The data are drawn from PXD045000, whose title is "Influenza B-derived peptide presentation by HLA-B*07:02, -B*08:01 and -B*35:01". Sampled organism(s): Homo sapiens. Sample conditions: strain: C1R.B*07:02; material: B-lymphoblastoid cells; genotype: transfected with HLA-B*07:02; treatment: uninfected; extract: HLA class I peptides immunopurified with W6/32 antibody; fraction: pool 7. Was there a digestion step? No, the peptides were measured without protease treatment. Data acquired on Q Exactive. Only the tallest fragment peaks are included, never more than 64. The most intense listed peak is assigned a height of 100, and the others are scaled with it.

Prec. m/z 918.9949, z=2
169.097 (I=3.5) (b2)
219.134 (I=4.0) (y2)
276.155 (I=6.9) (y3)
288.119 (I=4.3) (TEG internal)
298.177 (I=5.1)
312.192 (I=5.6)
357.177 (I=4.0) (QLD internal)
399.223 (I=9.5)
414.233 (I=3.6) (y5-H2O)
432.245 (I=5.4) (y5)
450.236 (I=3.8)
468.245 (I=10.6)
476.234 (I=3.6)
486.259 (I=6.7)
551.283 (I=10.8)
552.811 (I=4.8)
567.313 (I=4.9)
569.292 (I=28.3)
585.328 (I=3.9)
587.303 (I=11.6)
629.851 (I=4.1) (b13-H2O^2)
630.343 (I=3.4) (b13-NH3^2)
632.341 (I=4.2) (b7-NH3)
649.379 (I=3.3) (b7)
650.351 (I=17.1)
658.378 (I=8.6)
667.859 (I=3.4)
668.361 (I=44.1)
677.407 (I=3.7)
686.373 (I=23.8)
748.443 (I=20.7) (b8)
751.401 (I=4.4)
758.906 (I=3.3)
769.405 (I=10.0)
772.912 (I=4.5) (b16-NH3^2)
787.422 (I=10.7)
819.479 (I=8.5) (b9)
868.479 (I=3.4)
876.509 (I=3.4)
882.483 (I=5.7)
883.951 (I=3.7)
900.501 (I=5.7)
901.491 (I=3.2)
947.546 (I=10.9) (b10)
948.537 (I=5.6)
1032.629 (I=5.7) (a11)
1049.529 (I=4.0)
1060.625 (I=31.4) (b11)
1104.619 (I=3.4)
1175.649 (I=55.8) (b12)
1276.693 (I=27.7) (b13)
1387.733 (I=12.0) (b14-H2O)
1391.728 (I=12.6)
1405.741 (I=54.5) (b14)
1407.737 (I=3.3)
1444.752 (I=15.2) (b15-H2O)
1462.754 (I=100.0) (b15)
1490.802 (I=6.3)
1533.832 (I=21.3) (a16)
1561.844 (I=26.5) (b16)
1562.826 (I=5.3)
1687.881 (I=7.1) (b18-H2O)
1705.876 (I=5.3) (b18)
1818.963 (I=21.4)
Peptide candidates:
1. APGPGRLVAQLDTEGVGSL | very high, 99%
Share of listed intensity explained: 58%
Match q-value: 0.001
Protein's organism: Homo sapiens
Observed mass: 1835.975 Da
Residues the ladder does not order: A1-P2, G3-L7